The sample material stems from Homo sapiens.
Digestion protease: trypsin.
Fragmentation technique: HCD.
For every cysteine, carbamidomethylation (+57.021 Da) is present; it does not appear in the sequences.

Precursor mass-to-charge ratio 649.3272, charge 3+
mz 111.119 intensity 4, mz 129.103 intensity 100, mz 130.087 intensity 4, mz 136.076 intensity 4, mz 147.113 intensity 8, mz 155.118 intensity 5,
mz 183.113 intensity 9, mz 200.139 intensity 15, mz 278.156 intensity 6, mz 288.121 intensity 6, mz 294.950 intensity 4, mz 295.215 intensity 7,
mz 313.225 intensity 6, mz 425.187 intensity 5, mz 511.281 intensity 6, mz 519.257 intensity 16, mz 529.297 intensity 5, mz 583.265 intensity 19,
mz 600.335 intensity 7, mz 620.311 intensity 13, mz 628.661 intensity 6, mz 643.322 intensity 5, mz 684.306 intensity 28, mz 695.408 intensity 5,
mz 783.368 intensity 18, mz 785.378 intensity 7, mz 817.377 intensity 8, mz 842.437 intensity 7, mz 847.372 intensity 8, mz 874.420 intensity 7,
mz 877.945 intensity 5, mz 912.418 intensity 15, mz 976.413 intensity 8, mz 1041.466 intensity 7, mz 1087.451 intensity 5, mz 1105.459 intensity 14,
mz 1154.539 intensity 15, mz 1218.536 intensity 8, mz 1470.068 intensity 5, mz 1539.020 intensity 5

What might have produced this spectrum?
#1 KAISEAKLEEYTGTM(ox)MK | 85%
#2 KAISEAKLEEYTGTMM(ox)K | 15%
The site of the modification is ambiguous.

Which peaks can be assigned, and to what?
mz,ion
129.103,y1-H2O
684.306,y6
583.265,y5
783.368,y7-CH4SO
519.257,y5-CH4SO
912.418,y8-CH4SO
1154.539,y10-CH4SO
200.139,b2
1105.459,y9
620.311,y6-CH4SO
183.113,b2-NH3
976.413,y8
817.377,y14++
847.372,y7
1218.536,y10
147.113,y1
600.335,b6
295.215,b3-H2O
785.378,y14-CH4SO++
511.281,b5-H2O
313.225,b3
288.121,int. SEA
278.156,y2
1087.451,y9-H2O
529.297,b5
425.187,y3
643.322,precursor-H2O+++
136.076,imm. Y
130.087,y1-NH3

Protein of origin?
Secretagogin (SCGN, O76038), residues 143 to 159.

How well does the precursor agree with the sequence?
Calc. m/z 649.3252, error +3.1 ppm.

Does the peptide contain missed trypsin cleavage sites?
The enzyme failed to cut after K1 and K7, giving a count of 2.

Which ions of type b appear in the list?
b2, b3, b5 and b6.